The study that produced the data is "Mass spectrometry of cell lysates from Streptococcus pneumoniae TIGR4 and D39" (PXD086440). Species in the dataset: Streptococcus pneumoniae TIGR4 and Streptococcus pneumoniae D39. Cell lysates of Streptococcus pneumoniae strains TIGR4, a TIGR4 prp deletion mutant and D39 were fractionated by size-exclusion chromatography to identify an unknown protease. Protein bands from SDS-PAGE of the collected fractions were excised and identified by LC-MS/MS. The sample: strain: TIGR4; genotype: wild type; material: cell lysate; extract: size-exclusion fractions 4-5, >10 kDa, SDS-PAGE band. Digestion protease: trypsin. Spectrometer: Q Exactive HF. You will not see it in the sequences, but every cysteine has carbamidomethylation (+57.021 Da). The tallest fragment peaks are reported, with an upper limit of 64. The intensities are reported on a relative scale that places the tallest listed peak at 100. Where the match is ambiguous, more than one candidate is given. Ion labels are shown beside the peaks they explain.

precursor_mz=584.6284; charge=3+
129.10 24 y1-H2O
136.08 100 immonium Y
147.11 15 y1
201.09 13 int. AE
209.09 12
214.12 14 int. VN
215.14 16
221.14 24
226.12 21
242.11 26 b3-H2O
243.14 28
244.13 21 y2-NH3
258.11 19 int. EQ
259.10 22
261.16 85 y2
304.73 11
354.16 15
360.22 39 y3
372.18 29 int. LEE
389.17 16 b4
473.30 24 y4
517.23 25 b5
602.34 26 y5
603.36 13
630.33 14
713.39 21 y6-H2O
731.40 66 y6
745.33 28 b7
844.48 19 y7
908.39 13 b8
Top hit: TSAEQIDYLEELVNK
Est. probability: 99%
Formula: C76H122N18O29; Explained intensity: 78%; Bonds covered: 10 of 14; Observed mass: 1750.863 Da; Residues whose order the peaks leave open: T1-E4, I6-D7